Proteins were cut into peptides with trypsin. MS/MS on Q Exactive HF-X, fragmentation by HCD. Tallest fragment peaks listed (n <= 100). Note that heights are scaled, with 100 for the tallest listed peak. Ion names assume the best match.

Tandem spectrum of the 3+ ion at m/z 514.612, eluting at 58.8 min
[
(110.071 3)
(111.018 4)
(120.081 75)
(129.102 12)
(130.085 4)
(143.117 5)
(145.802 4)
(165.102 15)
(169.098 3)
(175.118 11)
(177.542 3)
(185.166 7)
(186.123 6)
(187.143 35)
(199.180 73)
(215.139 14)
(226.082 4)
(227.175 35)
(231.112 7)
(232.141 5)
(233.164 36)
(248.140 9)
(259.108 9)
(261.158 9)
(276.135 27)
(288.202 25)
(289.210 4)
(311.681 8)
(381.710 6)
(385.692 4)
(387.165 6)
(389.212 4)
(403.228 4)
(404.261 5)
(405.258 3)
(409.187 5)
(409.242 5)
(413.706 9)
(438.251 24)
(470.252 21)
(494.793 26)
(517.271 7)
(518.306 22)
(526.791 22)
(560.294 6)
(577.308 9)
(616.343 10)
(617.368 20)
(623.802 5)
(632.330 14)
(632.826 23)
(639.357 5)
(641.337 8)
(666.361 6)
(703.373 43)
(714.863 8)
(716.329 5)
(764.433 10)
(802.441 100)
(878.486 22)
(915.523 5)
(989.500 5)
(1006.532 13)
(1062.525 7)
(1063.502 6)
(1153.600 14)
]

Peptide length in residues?
12 amino acid residues.

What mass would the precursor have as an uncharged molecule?
1540.814 Da, the result of (m/z minus 1.00728) times 3.

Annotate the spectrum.
120.081 (immonium F), 129.102 (y1-H2O), 130.085 (y1-NH3), 233.164 (a2), 261.158 (b2), 389.212 (b3), 404.261 (y3), 518.306 (y4), 577.308 (y9^2), 617.368 (y5), 632.330 (y10-H2O^2), 632.826 (y10-NH3^2), 641.337 (y10^2), 714.863 (y11^2), 764.433 (y6), 878.486 (y7), 989.500 (y8-NH3), 1006.532 (y8), 1153.600 (y9)

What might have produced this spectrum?
IFQFQNFVNTRK [very strong]

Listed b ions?
b2 and b3.

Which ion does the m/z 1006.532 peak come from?
m/z 1006.532 is labelled y8, which refers to the last 8 residues (QNFVNTRK), charge 1+.